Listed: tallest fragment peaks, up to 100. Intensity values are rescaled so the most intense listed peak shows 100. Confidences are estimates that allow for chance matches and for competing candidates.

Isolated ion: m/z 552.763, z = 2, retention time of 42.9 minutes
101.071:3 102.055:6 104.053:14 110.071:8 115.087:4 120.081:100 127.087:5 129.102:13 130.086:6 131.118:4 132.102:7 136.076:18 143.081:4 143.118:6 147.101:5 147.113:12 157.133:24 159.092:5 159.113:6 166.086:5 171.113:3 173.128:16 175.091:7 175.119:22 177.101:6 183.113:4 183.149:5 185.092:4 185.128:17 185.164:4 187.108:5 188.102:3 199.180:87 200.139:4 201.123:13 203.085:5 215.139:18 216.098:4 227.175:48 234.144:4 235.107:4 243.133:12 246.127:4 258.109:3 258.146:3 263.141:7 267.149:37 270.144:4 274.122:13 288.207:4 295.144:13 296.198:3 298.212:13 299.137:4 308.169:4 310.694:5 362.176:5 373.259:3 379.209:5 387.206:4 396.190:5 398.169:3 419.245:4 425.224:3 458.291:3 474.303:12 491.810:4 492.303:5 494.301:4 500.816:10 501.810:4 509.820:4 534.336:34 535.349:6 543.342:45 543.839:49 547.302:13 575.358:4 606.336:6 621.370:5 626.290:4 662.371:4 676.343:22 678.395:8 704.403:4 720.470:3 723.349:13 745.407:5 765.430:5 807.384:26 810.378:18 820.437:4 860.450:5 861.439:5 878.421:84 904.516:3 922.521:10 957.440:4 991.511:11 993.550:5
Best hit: FFSPSNFMK
Est. probability: 99%
PTMs: none; Molecular formula: C53H73N11O13S; Share of listed intensity explained: 21%; Bonds covered: 6 of 8; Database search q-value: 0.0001; Measured neutral mass: 1103.511 Da; Stretches of unproven order: S5-N6, F7-M8
Ion assignments:
- y1, 147.113
- y3, 425.224
- y5, 626.290
- y6, 723.349
- y6++, 362.176
- y7, 810.378
- y8, 957.440
- b2, 295.144
- y1-H2O, 129.102
- y1-NH3, 130.086
- a2, 267.149
- Imm-M, 104.053
- Imm-F, 120.081
Another precursor seems to contribute: GLHAINLGDSGFTVVR, 3+, precursor 552.63. Ions: b2 171.113, y1 175.119, b3 308.169, b4 379.209, y4 474.303, b6 606.336, y5 621.370, y6 678.395

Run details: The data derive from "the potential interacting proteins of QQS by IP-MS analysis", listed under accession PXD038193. The sample analysed here came from Arabidopsis thaliana. Experimental condition: material: anthers; time: flower stage 12-15; genotype: QQS overexpression (35S:QQS-GFP); extract: anti-GFP immunoprecipitation. Protease for the digest: trypsin. How were the spectra acquired? On LTQ, using HCD.